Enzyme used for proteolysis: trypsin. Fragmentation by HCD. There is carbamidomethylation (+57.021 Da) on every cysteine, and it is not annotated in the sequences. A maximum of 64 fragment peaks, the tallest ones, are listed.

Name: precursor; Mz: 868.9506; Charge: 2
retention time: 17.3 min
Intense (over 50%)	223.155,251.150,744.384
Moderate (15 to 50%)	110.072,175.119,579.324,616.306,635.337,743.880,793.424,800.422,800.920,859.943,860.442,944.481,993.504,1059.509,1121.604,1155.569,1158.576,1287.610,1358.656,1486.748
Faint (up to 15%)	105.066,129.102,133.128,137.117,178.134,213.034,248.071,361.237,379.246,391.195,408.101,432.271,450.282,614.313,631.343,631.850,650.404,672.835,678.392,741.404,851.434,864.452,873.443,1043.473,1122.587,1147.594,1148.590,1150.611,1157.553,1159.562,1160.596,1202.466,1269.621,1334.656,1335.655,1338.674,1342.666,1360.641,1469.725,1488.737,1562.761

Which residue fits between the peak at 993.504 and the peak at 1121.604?
The difference is 128.100, which corresponds to lysine (K), residue mass 128.095.

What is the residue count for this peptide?
Number of residues: 16.

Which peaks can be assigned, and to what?
110.072,H immonium
175.119,y(1)
223.155,a(2)
251.150,b(2)
361.237,b(3)-H2O
379.246,b(3)
391.195,y(3)
432.271,b(4)-H2O
450.282,b(4)
579.324,b(5)
616.306,y(6)
678.392,b(6)
743.880,y(14) 2+
744.384,y(14) 2+ iso1
793.424,b(7)
800.422,y(15) 2+
800.920,y(15) 2+ iso1
859.943,precursor-H2O 2+
860.442,precursor-NH3 2+
864.452,b(8)
873.443,y(8)
944.481,y(9)
993.504,b(9)
1059.509,y(10)
1121.604,b(10)
1158.576,y(11)
1269.621,y(12)-H2O
1287.610,y(12)
1358.656,y(13)
1469.725,y(14)-NH3
1486.748,y(14)

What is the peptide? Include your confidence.
1. HLKAEVDAEKPGATDR - secure

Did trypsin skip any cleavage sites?
1, namely after K3.